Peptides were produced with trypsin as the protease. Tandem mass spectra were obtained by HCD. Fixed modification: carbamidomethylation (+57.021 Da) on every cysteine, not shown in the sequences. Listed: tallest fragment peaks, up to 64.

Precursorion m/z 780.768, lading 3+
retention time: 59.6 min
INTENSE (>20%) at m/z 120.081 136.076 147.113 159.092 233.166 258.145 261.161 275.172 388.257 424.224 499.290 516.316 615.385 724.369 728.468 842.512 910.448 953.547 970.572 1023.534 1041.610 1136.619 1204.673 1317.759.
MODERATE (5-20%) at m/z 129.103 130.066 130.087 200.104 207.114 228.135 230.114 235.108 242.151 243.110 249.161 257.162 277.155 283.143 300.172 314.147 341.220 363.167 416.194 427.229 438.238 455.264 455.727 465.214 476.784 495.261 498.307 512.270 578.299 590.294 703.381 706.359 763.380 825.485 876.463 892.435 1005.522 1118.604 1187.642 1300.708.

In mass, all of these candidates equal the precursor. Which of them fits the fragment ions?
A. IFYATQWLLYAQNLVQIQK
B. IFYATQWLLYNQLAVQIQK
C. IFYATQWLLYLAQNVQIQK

The answer is A.

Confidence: secure, 99%
What each peak is: 120.081 immonium F; 129.103 y(1)-H2O; 130.087 y(1)-NH3; 136.076 immonium Y; 147.113 y(1); 159.092 immonium W; 200.104 int. AQ; 207.114 int. YA-CO; 228.135 int. NL; 230.114 int. TQ; 233.166 a(2); 235.108 int. YA; 242.151 int. QI; 243.110 int. QN; 249.161 int. LY-CO; 257.162 y(2)-H2O; 258.145 y(2)-NH3; 261.161 b(2); 275.172 y(2); 277.155 int. LY; 300.172 int. WL; 314.147 int. AQN; 341.220 int. LVQ; 363.167 int. YAQ; 388.257 y(3); 416.194 int. TQW; 424.224 b(3); 427.229 int. AQNL; 455.264 int. QNLV; 495.261 b(4); 498.307 y(4)-H2O; 499.290 y(4)-NH3; 516.316 y(4); 578.299 b(5)-H2O; 615.385 y(5); 706.359 b(6)-H2O; 724.369 b(6); 728.468 y(6); 825.485 y(7)-NH3; 842.512 y(7); 892.435 b(7)-H2O; 910.448 b(7); 953.547 y(8)-NH3; 970.572 y(8); 1005.522 b(8)-H2O; 1023.534 b(8); 1041.610 y(9); 1118.604 b(9)-H2O; 1136.619 b(9); 1187.642 y(10)-NH3; 1204.673 y(10); 1317.759 y(11)